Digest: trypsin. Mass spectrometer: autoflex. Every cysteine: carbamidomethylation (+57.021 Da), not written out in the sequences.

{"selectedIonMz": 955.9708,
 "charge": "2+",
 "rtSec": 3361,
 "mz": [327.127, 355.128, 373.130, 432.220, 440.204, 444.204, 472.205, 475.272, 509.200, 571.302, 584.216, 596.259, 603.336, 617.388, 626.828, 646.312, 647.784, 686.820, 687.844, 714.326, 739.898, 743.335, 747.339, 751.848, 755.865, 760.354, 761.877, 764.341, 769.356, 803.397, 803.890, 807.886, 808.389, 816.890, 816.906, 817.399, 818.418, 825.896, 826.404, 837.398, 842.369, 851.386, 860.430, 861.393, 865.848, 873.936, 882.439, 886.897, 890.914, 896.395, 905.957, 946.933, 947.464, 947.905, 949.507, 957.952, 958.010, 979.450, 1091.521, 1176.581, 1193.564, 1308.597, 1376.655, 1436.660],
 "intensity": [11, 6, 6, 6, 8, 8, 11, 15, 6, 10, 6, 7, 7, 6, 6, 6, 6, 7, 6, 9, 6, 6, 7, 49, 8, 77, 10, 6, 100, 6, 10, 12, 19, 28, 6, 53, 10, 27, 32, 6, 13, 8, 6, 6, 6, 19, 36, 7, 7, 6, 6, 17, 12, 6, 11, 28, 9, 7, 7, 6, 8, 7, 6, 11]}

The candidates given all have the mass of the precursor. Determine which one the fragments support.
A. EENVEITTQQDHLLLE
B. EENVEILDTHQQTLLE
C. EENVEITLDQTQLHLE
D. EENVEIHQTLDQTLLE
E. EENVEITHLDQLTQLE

Select D (EENVEIHQTLDQTLLE). Counting the matched b and y ions gives 6 for A, 10 for B, 5 for C, 13 for D and 8 for E.

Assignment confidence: very strong
Explained peaks: y4 = 475.272; y5 = 603.336; b3 = 373.130; b4 = 472.205; b6 = 714.326; b7 = 851.386; b8 = 979.450; b10 = 1193.564; b11 = 1308.597; b12 = 1436.660; b13 2+ = 769.356; b14 2+ = 825.896; b15 2+ = 882.439; y14-NH3 2+ = 818.418; b3-H2O = 355.128; b5-NH3 = 584.216; b13-H2O 2+ = 760.354; b14-H2O 2+ = 816.890; b15-NH3 2+ = 873.936; a4 = 444.204; p-NH3 2+ = 947.464; b14 2+ 13C = 826.404